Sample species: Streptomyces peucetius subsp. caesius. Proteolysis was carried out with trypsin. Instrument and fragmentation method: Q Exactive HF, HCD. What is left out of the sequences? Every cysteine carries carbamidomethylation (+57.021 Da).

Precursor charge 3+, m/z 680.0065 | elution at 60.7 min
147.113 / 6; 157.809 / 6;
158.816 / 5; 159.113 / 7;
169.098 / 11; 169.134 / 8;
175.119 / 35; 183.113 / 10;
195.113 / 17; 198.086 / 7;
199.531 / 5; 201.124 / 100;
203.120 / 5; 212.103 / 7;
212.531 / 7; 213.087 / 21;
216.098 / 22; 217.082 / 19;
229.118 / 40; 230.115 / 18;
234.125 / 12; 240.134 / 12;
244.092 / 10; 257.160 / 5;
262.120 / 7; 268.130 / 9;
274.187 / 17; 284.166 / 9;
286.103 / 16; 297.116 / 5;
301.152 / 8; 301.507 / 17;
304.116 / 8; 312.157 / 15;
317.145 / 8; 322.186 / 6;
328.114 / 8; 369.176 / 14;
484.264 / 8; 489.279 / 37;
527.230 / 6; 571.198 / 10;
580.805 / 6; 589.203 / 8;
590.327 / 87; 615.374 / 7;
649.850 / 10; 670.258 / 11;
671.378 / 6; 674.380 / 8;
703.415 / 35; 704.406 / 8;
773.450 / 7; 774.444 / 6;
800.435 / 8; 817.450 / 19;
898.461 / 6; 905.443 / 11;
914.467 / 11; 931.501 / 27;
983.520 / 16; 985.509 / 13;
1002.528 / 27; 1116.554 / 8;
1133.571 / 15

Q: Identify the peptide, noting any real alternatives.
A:
- DLTQSVNFMANNLTSQVR (confidence 99%)

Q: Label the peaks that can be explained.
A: [(175.119, "y1"), (198.086, "int QS-18"), (201.124, "a2"), (212.103, "int TQ-18"), (216.098, "int QS"), (229.118, "b2"), (230.115, "int TQ"), (234.125, "int NF-28"), (257.160, "y2-17"), (262.120, "int NF"), (274.187, "y2"), (301.152, "int SVN"), (312.157, "b3-18"), (317.145, "int TQS"), (489.279, "y4"), (590.327, "y5"), (703.415, "y6"), (800.435, "y7-17"), (817.450, "y7"), (905.443, "b8"), (914.467, "y8-17"), (931.501, "y8"), (985.509, "y9-17"), (1002.528, "y9"), (1116.554, "y10-17"), (1133.571, "y10")]

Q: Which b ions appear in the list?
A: b2 and b8.

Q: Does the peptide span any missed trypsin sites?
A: None.

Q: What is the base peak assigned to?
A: At m/z 201.124: a2, corresponding to the first 2 residues (DL), charge 1+, minus CO.